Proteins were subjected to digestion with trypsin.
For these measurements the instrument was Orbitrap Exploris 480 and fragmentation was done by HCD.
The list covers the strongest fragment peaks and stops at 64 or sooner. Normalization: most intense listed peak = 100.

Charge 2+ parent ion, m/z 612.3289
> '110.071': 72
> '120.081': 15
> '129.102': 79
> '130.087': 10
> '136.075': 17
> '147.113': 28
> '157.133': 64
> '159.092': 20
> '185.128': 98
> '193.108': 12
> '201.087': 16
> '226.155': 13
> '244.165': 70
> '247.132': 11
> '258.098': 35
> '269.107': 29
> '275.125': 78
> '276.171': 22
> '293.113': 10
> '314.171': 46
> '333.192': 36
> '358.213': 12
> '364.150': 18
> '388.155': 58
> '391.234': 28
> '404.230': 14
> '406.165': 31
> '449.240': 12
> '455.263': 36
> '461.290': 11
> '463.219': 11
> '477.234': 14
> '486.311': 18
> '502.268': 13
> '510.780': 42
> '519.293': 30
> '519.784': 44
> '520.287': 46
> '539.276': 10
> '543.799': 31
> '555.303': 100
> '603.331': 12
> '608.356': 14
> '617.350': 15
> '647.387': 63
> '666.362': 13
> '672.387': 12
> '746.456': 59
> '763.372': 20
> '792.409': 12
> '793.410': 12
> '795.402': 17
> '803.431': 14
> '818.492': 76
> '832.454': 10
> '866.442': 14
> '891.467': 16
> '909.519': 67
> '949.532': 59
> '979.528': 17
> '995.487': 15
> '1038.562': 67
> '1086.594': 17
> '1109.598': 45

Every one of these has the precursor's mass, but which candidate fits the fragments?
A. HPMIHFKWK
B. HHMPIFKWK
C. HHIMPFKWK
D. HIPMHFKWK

B; HHMPIFKWK.

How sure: confident, 99%
Fragment assignments: 110.071 immonium H, 120.081 immonium F, 129.102 y1-H2O, 130.087 y1-NH3, 147.113 y1, 159.092 immonium W, 247.132 a2, 275.125 b2, 333.192 y2, 358.213 PIF internal, 388.155 b3-H2O, 406.165 b3, 461.290 y3, 486.311 PIFK internal, 539.276 b8(2+), 543.799 y8(2+), 608.356 y4, 672.387 PIFKW internal, 763.372 b6, 818.492 y6, 891.467 b7, 949.532 y7, 1086.594 y8
Likely interfering peptide: IAEYVKQFPK (2+), giving 185.128 b2, 244.165 y2, 314.171 b3, 391.234 y3, 477.234 b4, 519.293 y4, 647.387 y5, 746.456 y6, 832.454 b7, 909.519 y7, 979.528 b8, 1038.562 y8, 1109.598 y9